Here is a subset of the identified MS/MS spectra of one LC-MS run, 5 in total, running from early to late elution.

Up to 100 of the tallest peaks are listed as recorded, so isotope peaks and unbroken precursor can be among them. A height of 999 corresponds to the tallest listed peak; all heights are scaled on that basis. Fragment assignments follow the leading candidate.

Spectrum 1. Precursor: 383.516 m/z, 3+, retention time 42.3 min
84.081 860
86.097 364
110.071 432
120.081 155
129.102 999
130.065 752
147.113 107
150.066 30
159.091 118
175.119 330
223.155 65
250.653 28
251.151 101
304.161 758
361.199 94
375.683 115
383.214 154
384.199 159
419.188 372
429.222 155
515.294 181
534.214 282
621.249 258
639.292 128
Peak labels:
immonium K-NH3	84.081
y2	304.161
y3	419.188
y1	175.119
y4	534.214
y5	621.249
internal KGGW	429.222
immonium W	159.091
Peptide matches:
- VKGGWSDDER 0.99
Molecular formula: C48H73N15O18
Intensity explained: 45%
Bond coverage: 5 of 9
Organism: Pseudomonas putida

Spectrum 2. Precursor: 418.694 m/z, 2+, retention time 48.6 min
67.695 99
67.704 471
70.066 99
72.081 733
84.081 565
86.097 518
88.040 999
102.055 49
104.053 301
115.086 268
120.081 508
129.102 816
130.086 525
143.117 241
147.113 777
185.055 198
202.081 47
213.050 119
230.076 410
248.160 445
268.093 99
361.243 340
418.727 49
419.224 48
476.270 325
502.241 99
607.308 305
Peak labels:
a1	88.040
y1-H2O	129.102
y1	147.113
immonium K-NH3	84.081
y1-NH3	130.086
immonium L/I	86.097
y2	248.160
b2	230.076
y3	361.243
y4	476.270
y5	607.308
immonium M	104.053
b2-NH3	213.050
a2	202.081
Peptide matches:
- DNMDLTK 0.99
Molecular formula: C33H57N9O14S
Intensity explained: 69%
Bond coverage: 5 of 6
Organism: Pseudomonas putida

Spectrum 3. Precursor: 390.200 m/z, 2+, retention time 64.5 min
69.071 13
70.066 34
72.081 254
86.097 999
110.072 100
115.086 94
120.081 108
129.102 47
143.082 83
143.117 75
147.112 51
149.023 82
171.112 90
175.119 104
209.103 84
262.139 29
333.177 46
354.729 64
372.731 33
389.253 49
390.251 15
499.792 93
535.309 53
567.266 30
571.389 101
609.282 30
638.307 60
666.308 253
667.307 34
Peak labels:
immonium L/I	86.097
y6	666.308
immonium F	120.081
b2	171.112
a2	143.117
y1	147.112
y1-H2O	129.102
y3	333.177
y6 M+1	667.307
y5	609.282
y2	262.139
Peptide matches:
- IGFEADK 0.99
Molecular formula: C35H54N8O12
Intensity explained: 57%
Bond coverage: 5 of 6
Organism: Pseudomonas putida

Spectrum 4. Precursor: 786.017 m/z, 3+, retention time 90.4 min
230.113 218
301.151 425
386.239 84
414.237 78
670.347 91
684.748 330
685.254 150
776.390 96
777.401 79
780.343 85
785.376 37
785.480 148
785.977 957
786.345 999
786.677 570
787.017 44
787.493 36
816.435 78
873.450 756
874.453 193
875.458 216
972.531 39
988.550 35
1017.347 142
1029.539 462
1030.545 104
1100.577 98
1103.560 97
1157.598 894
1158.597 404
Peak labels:
b12^2+	684.748
y7	875.458
b12^2+ M+1	685.254
b9	1017.347
y9	1103.560
y6	776.390
y11^2+	670.347
precursor-NH3^3+	780.343
y8	988.550
Peptide matches:
- MGGTHEEC[Carbamidomethyl]DVHDIVEDTQRK 0.90
Molecular formula: C94H150N30O37S2
Intensity explained: 16%
Bond coverage: 5 of 19
Organism: Pseudomonas putida

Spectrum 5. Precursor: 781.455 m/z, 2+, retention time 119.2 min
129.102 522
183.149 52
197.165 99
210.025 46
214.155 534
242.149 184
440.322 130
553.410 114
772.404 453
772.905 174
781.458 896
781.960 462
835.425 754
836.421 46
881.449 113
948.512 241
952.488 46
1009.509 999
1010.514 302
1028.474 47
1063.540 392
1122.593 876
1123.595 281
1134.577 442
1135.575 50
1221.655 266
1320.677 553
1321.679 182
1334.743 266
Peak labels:
y11	1009.509
precursor^2+	781.458
y12	1122.593
precursor^2+ M+1	781.960
y11 M+1	1010.514
y12 M+1	1123.595
y14	1334.743
y13	1221.655
b4	440.322
b5	553.410
y9	881.449
y10	952.488
Peptide matches:
- KVLVIGASSGYGLAAR 0.90
Molecular formula: C70H120N20O20
Intensity explained: 50%
Bond coverage: 6 of 15
Organism: Pseudomonas putida
Likely co-fragmented peptide: QISVADIGTSTVQSR/2 at m/z 781.41, with b2 242.149, y8 835.425, y9 948.512, y10 1063.540, y11 1134.577, y13 1320.677

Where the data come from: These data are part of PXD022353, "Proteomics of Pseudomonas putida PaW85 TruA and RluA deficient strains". The sample analysed here came from Pseudomonas putida KT2440. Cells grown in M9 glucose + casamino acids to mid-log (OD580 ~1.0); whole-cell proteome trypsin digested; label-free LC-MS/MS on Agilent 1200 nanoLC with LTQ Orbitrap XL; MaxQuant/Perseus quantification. Experimental condition: strain: PaW85 (KT2440 isogenic); material: whole cells; genotype: rluA deletion; medium: M9 glucose + casamino acids; time: mid-log phase. enzyme=trypsin. Spectra from LTQ Orbitrap XL.